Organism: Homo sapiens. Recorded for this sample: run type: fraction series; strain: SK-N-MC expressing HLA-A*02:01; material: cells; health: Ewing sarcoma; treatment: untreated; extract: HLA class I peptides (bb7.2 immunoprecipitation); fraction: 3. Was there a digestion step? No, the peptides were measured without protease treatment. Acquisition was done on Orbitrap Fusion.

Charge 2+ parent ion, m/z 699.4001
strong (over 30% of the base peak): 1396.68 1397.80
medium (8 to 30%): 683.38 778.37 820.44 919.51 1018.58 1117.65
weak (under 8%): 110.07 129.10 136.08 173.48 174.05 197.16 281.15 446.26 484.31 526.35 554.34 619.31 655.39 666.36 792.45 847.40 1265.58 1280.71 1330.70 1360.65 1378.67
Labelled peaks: 1397.80 p, 820.44 b7, 919.51 b8, 1018.58 b9, 683.38 b6, 1117.65 b10, 110.07 H immonium, 1280.71 b11, 655.39 a6, 792.45 a7, 554.34 b5, 526.35 a5, 666.36 b6-NH3, 281.15 y2, 136.08 Y immonium
First choice: RQIGVEHVVVYV
Est. probability: 0.99
PTMs: none
Calculated mass: 1396.7827 Da
Bonds covered: 7 of 11
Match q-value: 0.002
From protein: Elongation factor Tu, mitochondrial (TUFM, P49411)
Organism: Homo sapiens
Order not shown by the fragments: R1-V5